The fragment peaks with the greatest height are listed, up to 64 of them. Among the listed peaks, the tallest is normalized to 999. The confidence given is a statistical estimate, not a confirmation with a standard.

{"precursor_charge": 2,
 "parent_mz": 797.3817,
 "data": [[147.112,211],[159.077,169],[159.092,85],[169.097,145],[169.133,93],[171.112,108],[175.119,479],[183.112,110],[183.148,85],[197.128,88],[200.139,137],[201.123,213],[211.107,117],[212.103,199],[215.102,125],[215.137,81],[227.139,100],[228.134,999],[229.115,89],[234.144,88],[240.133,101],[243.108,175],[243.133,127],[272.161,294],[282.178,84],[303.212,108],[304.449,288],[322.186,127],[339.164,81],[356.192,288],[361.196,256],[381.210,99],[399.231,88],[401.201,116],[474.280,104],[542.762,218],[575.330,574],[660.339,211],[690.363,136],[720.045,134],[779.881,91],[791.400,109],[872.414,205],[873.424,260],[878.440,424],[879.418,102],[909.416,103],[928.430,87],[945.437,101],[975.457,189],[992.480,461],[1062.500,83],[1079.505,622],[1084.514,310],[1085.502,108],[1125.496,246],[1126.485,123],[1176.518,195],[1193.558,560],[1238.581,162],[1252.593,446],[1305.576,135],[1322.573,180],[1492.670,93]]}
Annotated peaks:
* 159.077 = b2
* 159.092 = imm W
* 171.112 = internal-GL
* 175.119 = y1
* 197.128 = internal-TL-H2O
* 215.137 = internal-TL
* 243.133 = internal-LE
* 272.161 = b3
* 361.196 = y2
* 401.201 = b4
* 474.280 = y3
* 575.330 = y4
* 690.363 = y5
* 791.400 = y6
* 878.440 = y7
* 975.457 = y8-NH3
* 992.480 = y8
* 1062.500 = y9-NH3
* 1079.505 = y9
* 1176.518 = y10-NH3
* 1193.558 = y10
* 1305.576 = y11-NH3
* 1322.573 = y11
Proposed peptide: TGLENSNSTDTLWR (0.99)
Modifications: none | Molecular formula: C66H104N20O26 | Precursor error: +3.6 ppm | Explained intensity: 44% | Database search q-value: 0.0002 | Species: Homo sapiens | Neutral mass: 1592.749 Da

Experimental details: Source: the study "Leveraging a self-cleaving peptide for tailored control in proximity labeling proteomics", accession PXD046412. This sample is of Homo sapiens origin. Experimental condition: material: cells; extract: streptavidin pull-down of biotinylated proteins. Digestion protease: trypsin. The instrument used was Q Exactive HF. Fragment peaks have been charge-reduced to 1+ wherever their charge could be determined.